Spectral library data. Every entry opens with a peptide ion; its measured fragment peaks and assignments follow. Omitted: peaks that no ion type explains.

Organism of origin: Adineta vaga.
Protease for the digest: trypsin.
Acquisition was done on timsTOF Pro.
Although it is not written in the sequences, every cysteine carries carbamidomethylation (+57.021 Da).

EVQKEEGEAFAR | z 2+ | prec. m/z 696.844
201.124 (31) a2
211.108 (15) b2-H2O
228.134 (18) int VQ
246.156 (26) y2
257.161 (25) int QK
339.167 (77) b3-H2O
357.178 (93) b3
393.227 (52) y3
464.262 (160) y4
467.264 (30) b4-H2O
485.272 (40) b4
515.249 (13) int QKEE
518.758 (151) y9++
573.783 (273) y10-H2O++
574.279 (299) y10-NH3++
582.789 (307) y10++
586.319 (25) a5
593.304 (77) y5
596.306 (92) b5-H2O
614.317 (154) b5
632.322 (117) y11++
650.326 (388) y6
687.838 (999) p-H2O++
725.348 (49) b6-H2O
743.359 (99) b6
761.359 (54) y7-H2O
779.369 (523) y7
800.377 (26) b7
890.403 (62) y8-H2O
908.412 (684) y8
929.417 (21) b8
930.426 (22) b8 13C
1000.464 (22) b9
1018.500 (20) y9-H2O
1019.484 (22) y9-NH3
1036.506 (390) y9
1147.535 (67) b10
1164.564 (102) y10
How sure: 99%

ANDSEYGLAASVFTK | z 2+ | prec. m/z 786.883
248.161 (57) y2
301.115 (145) b3
314.100 (56) int DSE-H2O
332.111 (67) int DSE
395.230 (230) y3
446.154 (98) int NDSE
494.300 (131) y4
499.179 (140) b5-H2O
500.168 (162) b5-NH3
517.192 (234) b5
581.332 (302) y5
652.261 (94) a6
652.367 (370) y6
662.243 (79) b6-H2O
663.229 (106) b6-NH3
680.255 (157) b6
720.256 (69) b7-NH3
723.405 (713) y7
737.276 (115) b7
777.885 (87) p-H2O++
778.385 (155) p-H2O++ 13C
822.364 (57) a8
832.350 (50) b8-H2O
833.339 (83) b8-NH3
836.488 (276) y8
850.357 (131) b8
893.510 (999) y9
921.397 (68) b9
1056.573 (395) y10
1272.650 (129) y12
1387.672 (83) y13
How sure: 99%

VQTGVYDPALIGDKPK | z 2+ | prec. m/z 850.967
211.107 (50) b2-NH3
228.136 (38) b2
244.167 (109) y2
258.146 (84) int TGV
282.179 (88) int PAL
329.182 (128) b3
368.193 (95) b4-H2O
372.259 (159) y3
386.202 (165) b4
469.791 (94) y9++
485.273 (453) b5
544.309 (288) y5
630.325 (46) b6-H2O
648.333 (91) b6
657.396 (275) y6
686.880 (97) y13++
728.898 (61) y14-NH3++
737.402 (303) y14++
745.358 (81) b7-H2O
763.362 (238) b7
770.478 (229) y7
792.427 (163) y15-H2O++
801.436 (102) y15++
801.935 (155) y15++ 13C
841.964 (132) p-H2O++
842.468 (219) p-H2O++ 13C
938.564 (999) y9
1044.535 (39) b10
1053.597 (233) y10
1157.621 (60) b11
1216.657 (519) y11
1473.797 (129) y14
How sure: 99%

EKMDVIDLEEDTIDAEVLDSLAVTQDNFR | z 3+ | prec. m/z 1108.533
436.232 (49) y3
551.257 (237) y4
603.280 (64) b5
679.312 (441) y5
689.852 (83) y12++
698.350 (33) b6-H2O
716.368 (75) b6
780.365 (999) y6
831.388 (61) b7
862.399 (31) y7-NH3
879.432 (563) y7
923.917 (114) b16++
924.420 (163) b16++ 13C
933.444 (40) y8-NH3
944.482 (57) b8
950.468 (675) y8
964.443 (37) b17-H2O++
973.451 (132) b17++
1029.993 (125) b18++
1063.557 (80) y9
1087.502 (127) b19++
1088.011 (190) b19++ 13C
1102.528 (78) p-H2O+++
1122.025 (63) b20-H2O++
1122.521 (111) b20-NH3++
1131.019 (122) b20++
1150.584 (108) y10
1178.561 (157) b21-H2O++
1187.567 (151) b21++
1214.082 (65) b22-H2O++
1214.568 (98) b22-NH3++
1223.082 (184) b22++
1223.582 (302) b22++ 13C
1264.107 (89) b23-NH3++
1265.612 (94) y11
1272.622 (231) b23++
1323.141 (40) b24++
1323.635 (111) b24++ 13C
1378.690 (82) y12
How sure: 99%

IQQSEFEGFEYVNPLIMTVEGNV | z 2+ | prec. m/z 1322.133
401.166 (139) y4-NH3
461.208 (161) int MTVE
517.259 (183) y5
556.320 (120) int PLIMT
586.286 (155) b5
618.308 (953) y6
733.352 (391) b6
749.350 (999) y7
862.389 (397) b7
862.434 (192) y8
919.423 (162) b8
1072.561 (655) y10
1186.614 (303) y11
1195.534 (143) b10
1268.647 (155) y12-NH3
1313.630 (147) p-NH3++
1358.596 (291) b11
1457.667 (141) b12
1458.670 (166) b12 13C
How sure: 99%